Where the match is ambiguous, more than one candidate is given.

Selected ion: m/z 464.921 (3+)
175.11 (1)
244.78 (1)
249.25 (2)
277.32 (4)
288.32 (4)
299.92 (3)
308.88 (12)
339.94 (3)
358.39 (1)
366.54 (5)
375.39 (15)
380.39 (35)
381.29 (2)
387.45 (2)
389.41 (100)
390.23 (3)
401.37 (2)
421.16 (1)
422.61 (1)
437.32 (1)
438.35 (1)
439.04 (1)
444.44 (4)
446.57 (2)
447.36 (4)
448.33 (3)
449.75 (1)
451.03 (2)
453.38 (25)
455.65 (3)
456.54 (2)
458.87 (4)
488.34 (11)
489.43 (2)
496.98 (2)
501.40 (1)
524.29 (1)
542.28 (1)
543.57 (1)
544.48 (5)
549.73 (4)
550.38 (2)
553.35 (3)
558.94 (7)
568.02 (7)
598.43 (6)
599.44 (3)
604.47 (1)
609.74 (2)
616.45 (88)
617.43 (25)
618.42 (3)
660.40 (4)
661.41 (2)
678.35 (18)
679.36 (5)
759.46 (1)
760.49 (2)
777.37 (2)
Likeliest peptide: YIDANTVQSILR, probability 0.99
PTMs: none
Elemental formula: C61H101N17O20
Intensity explained: 77%
Backbone bonds with an ion: 6 of 11
Order taken from the database: Y1-I2, D3-T6, L11-R12
Interpreted peaks:
175.11 (1) "none"
244.78 (1) "none"
249.25 (2) "a2"
277.32 (4) "b2"
288.32 (4) "y2"
299.92 (3) "none"
308.88 (12) "y5 2+"
339.94 (3) "none"
358.39 (1) "none"
366.54 (5) "none"
375.39 (15) "none"
380.39 (35) "b7-H2O 2+"
381.29 (2) "none"
387.45 (2) "none"
389.41 (100) "b7 2+"
390.23 (3) "none"
401.37 (2) "y3"
421.16 (1) "none"
422.61 (1) "none"
437.32 (1) "none"
438.35 (1) "none"
439.04 (1) "none"
444.44 (4) "none"
446.57 (2) "none"
447.36 (4) "none"
448.33 (3) "none"
449.75 (1) "none"
451.03 (2) "none"
453.38 (25) "b8 2+"
455.65 (3) "none"
456.54 (2) "none"
458.87 (4) "none"
488.34 (11) "y4"
489.43 (2) "y4 13C"
496.98 (2) "none"
501.40 (1) "none"
524.29 (1) "none"
542.28 (1) "none"
543.57 (1) "none"
544.48 (5) "none"
549.73 (4) "none"
550.38 (2) "none"
553.35 (3) "b10 2+"
558.94 (7) "y10 2+"
568.02 (7) "none"
598.43 (6) "y5-H2O"
599.44 (3) "none"
604.47 (1) "none"
609.74 (2) "none"
616.45 (88) "y5"
617.43 (25) "y5 13C"
618.42 (3) "none"
660.40 (4) "b6-H2O"
661.41 (2) "b6-H2O 13C"
678.35 (18) "b6"
679.36 (5) "b6 13C"
759.46 (1) "none"
760.49 (2) "none"
777.37 (2) "b7"

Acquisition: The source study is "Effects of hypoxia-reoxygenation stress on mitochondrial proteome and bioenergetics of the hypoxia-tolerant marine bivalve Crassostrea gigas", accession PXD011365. Taxonomy: Magallana gigas. The sample: material: gill mitochondria; extract: phosphoprotein-enriched mitochondrial proteins. Digestion of the proteins employed trypsin. Fragments were measured at unit resolution, so match them within 0.5 m/z.